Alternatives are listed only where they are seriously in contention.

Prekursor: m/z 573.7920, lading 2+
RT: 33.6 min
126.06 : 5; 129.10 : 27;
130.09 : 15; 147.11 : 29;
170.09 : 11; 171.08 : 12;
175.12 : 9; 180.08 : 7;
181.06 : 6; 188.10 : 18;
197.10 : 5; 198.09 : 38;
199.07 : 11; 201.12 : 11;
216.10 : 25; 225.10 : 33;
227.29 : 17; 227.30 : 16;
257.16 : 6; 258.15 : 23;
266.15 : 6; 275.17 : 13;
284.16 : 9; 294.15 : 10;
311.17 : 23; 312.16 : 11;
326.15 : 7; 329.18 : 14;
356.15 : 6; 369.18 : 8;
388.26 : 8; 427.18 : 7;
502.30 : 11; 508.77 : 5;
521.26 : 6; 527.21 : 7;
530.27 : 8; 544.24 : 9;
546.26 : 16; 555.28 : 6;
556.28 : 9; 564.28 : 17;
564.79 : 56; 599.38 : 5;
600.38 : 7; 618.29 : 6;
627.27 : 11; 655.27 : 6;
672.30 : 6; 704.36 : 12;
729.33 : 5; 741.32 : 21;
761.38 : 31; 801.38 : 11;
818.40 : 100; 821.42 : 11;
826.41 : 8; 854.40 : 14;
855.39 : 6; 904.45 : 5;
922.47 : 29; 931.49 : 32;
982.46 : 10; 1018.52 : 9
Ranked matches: {"QSIGGSDNLQK": "confident"}
Modified residues: none; Precursor mass error: +1.6 ppm; Share of listed intensity explained: 64%; Order not shown by the fragments: S6-D7
Assigned peaks: 818.40 is y8 | 564.79 is p-H2O++ | 198.09 is b2-H2O | 931.49 is y9 | 761.38 is y7 | 147.11 is y1 | 129.10 is y1-H2O | 216.10 is b2 | 311.17 is b3-H2O | 258.15 is y2-NH3 | 741.32 is b8-H2O | 188.10 is a2 | 130.09 is y1-NH3 | 329.18 is b3 | 854.40 is b9-H2O | 275.17 is y2 | 704.36 is y6 | 502.30 is y4 | 627.27 is b7-H2O | 312.16 is b3-NH3 | 801.38 is y8-NH3 | 199.07 is b2-NH3 | 201.12 is SI internal | 982.46 is b10-H2O | 1018.52 is y10 | 388.26 is y3 | 369.18 is b4-NH3 | 855.39 is b9-NH3 | 257.16 is y2-H2O

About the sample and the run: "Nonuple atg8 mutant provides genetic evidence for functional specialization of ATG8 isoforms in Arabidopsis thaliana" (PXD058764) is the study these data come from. The biological material was derived from Arabidopsis thaliana. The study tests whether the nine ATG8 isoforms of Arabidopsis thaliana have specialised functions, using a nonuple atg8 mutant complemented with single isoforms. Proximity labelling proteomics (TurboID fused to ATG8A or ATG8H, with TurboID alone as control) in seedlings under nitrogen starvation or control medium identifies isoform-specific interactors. Conditions of this sample: strain: Col-0; material: seedlings, 7-day-old; extract: streptavidin pull-down of biotinylated proteins, on-bead trypsin digest. The digest was prepared with trypsin. Tandem mass spectra were obtained on Orbitrap Exploris 480 by means of HCD fragmentation.